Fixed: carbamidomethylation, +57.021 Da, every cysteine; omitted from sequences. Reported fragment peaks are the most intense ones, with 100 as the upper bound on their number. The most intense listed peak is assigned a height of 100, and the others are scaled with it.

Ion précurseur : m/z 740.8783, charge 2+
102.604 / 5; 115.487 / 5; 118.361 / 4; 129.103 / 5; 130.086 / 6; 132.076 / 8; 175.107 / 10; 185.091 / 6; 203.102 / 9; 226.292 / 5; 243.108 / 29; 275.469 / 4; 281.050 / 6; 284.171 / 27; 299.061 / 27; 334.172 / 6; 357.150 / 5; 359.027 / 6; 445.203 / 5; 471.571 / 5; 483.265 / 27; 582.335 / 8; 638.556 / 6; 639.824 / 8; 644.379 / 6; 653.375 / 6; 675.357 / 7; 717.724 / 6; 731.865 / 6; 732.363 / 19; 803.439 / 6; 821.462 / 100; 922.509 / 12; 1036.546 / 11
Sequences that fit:
1. TTNQNTPAAVAQHK (confident)
Modifications: none
Molecular formula: C61H101N21O22
Theoretical neutral mass: 1479.7430 Da
Mass error: -0.6 ppm
Share of listed intensity explained: 73%
Bonds covered: 8 of 13
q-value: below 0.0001
From protein: Arf-GAP domain-containing protein (TRIADDRAFT_58066, B3S2L3)
Protein positions: 139-152
Peaks accounted for: {"284.171": "y2", "483.265": "y4", "582.335": "y5", "653.375": "y6", "821.462": "y8", "922.509": "y9", "1036.546": "y10", "639.824": "y12++", "203.102": "b2", "445.203": "b4", "129.103": "y1-H2O", "130.086": "y1-NH3", "185.091": "b2-H2O", "175.107": "a2", "731.865": "precursor-H2O++", "732.363": "precursor-NH3++", "243.108": "int. NQ", "357.150": "int. NQN"}

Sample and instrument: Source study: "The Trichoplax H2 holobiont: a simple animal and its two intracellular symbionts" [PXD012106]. Species of origin: Trichoplax sp. H2. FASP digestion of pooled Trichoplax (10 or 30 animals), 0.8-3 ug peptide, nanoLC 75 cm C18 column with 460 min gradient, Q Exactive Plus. Sample conditions: material: whole animals. Proteins were subjected to digestion with trypsin. The fragmentation method was HCD.